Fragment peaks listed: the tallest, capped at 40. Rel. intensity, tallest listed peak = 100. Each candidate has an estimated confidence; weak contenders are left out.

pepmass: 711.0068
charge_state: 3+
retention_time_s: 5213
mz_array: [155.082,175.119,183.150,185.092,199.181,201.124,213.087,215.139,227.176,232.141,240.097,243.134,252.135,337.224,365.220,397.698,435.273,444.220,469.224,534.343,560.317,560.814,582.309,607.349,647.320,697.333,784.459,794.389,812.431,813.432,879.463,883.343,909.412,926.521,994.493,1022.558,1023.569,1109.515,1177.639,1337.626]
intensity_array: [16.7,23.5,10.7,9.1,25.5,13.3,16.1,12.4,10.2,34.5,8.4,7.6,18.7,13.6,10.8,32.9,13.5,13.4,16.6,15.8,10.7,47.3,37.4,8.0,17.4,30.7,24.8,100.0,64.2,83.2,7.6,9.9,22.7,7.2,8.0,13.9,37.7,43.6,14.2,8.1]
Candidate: LIAHVTEDDDLDPDIYMR (prob. 0.99)
Chemical formula: C92H143N23O33S; Monoisotopic mass: 2129.9939 Da; Precursor error: +2.2 ppm; Explained intensity: 47%; Protein's organism: Bombyx mori; Measured neutral mass: 2129.999 Da; Order not fixed by the main ion series: A3-H4, T6-D8, Y16-M17
Labelled peaks:
- y1, 175.119
- DP-CO internal, 185.092
- a2, 199.181
- VT internal, 201.124
- DP internal, 213.087
- b2, 227.176
- y6 2+, 397.698
- b4, 435.273
- y3, 469.224
- b5, 534.343
- y4, 582.309
- y5, 697.333
- y6, 794.389
- b8, 879.463
- y7, 909.412
- b9, 994.493
- b10, 1109.515
- b12, 1337.626

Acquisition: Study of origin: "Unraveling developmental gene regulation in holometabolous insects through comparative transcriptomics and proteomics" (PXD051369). The biological material was derived from Bombyx mori. Sample conditions: material: whole animal; time: pupa, day 3 post-pupation; stage: pupa. Digestion: trypsin. Mass spectrometer: Orbitrap Exploris 480. Fragmentation method: HCD.